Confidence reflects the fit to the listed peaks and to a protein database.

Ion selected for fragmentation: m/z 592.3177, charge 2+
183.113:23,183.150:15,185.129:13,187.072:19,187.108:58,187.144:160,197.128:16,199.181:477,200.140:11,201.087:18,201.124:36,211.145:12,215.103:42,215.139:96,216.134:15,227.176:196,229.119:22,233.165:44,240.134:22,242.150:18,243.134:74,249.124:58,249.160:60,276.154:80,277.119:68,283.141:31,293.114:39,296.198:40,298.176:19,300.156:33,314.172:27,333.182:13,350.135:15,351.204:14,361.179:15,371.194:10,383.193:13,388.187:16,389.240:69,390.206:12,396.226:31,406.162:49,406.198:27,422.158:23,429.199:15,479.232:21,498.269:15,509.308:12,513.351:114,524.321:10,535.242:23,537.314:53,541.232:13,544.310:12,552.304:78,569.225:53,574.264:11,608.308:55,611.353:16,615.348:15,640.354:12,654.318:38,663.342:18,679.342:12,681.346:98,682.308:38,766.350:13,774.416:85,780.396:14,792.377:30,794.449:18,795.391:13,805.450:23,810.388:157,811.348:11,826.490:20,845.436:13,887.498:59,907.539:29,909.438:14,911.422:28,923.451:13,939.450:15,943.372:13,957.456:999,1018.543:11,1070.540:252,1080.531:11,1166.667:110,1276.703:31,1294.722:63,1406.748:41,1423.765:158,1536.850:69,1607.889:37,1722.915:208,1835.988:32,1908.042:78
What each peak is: 276.154 [y2], 389.240 [y3], 552.304 [y4], 681.346 [y5], 810.388 [y6], 957.456 [y7], 479.232 [y7^2], 1070.540 [y8], 227.176 [b2], 795.391 [b6], 663.342 [y5-18], 792.377 [y6-18], 939.450 [y7-18], 199.181 [a2], 215.139 [int LE-28], 243.134 [int LE], 249.124 [int FE-28], 277.119 [int FE], 293.114 [int EY], 388.187 [int EYL-18], 390.206 [int LFE], 406.162 [int FEE], 406.198 [int EYL], 422.158 [int EEY], 535.242 [int EEYL], 569.225 [int FEEY]
First choice: ILFEEYLEK (99%)
Modified residues: none; Error: +3.0 ppm; Explained intensity: 55%; Organism: Saccharomyces cerevisiae; Neutral mass: 1182.621 Da

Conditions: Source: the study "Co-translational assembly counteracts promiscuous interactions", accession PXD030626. Organism: Saccharomyces cerevisiae. Conditions of this sample: material: affinity pull-down eluate. Digestion enzyme: trypsin. Instrument for these spectra: Orbitrap Fusion Lumos. Note that fragments of known charge are reported as if singly charged.